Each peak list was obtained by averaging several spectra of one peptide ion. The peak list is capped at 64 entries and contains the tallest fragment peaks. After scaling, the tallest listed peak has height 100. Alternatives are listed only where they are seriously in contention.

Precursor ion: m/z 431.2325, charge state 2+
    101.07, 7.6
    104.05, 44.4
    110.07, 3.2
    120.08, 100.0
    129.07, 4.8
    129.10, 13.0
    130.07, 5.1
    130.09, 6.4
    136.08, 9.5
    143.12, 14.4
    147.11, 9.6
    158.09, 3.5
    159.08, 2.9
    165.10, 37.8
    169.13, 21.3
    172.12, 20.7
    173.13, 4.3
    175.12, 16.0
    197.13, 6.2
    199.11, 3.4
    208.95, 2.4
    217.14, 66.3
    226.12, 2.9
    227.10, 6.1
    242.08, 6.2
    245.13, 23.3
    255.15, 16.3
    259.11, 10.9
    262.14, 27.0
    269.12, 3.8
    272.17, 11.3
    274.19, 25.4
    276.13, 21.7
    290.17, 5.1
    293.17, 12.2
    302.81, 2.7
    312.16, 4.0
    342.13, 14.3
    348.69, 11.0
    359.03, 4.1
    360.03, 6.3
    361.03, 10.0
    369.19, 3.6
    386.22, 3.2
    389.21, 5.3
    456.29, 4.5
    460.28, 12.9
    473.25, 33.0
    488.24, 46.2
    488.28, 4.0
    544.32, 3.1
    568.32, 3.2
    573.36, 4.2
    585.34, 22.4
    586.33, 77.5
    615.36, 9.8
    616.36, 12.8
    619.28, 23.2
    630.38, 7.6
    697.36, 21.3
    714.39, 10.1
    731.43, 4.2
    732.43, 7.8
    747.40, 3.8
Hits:
1. FQISNPR [firm, 99%]
Molecular formula: C38H60N12O11; Monoisotopic mass: 860.4505 Da; Bonds covered: 6 of 6
Ions assigned:
m/z 175.12: y1
m/z 272.17: y2
m/z 386.22: y3
m/z 473.25: y4
m/z 586.33: y5
m/z 714.39: y6
m/z 276.13: b2
m/z 389.21: b3
m/z 158.09: y1-17
m/z 255.15: y2-17
m/z 369.19: y3-17
m/z 568.32: y5-18
m/z 697.36: y6-17
m/z 348.69: y6-18^2
m/z 259.11: b2-17
m/z 101.07: Q immonium
m/z 120.08: F immonium

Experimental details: Species: Escherichia coli. Tandem mass spectra were obtained by HCD.